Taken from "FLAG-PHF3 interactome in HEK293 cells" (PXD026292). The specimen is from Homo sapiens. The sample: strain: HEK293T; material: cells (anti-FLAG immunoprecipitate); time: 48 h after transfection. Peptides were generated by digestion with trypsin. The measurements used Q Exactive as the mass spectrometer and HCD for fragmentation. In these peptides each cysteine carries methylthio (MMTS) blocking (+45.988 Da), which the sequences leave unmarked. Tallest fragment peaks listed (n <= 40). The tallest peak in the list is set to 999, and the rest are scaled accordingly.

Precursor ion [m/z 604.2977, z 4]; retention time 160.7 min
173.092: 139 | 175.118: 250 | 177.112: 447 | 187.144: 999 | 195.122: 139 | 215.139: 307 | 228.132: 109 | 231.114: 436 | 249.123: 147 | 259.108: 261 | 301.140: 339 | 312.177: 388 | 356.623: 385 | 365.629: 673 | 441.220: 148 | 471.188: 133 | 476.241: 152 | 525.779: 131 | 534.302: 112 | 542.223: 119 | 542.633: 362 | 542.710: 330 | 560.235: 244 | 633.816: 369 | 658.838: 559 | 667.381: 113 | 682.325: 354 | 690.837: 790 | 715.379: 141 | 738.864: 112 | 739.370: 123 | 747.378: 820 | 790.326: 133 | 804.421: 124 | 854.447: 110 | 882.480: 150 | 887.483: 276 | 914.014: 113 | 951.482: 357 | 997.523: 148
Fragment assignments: [(173.092, "internal TA"), (175.118, "y1"), (187.144, "internal TL-CO"), (215.139, "internal TL"), (228.132, "internal LN"), (249.123, "a2"), (259.108, "b2-H2O"), (312.177, "y2"), (441.220, "y3"), (476.241, "y7²⁺"), (525.779, "y8²⁺"), (560.235, "b5-H2O"), (633.816, "y10²⁺"), (658.838, "y11-CH4SO²⁺"), (667.381, "y5"), (682.325, "y11-NH3²⁺"), (690.837, "y11²⁺"), (715.379, "y12-CH4SO²⁺"), (738.864, "y12-NH3²⁺"), (739.370, "y12-NH3²⁺ 13C"), (747.378, "y12²⁺"), (790.326, "b7-H2O"), (854.447, "y14²⁺"), (887.483, "y7-CH4SO"), (951.482, "y7")]
Peptide call: EFETAETLLNSEVHM(ox)LLEHR
How sure: high, 99%
Calculated mass: 2413.1584 Da
From protein: DNA-directed RNA polymerase II subunit RPB4 (POLR2D, O15514)
Position in protein: 25-44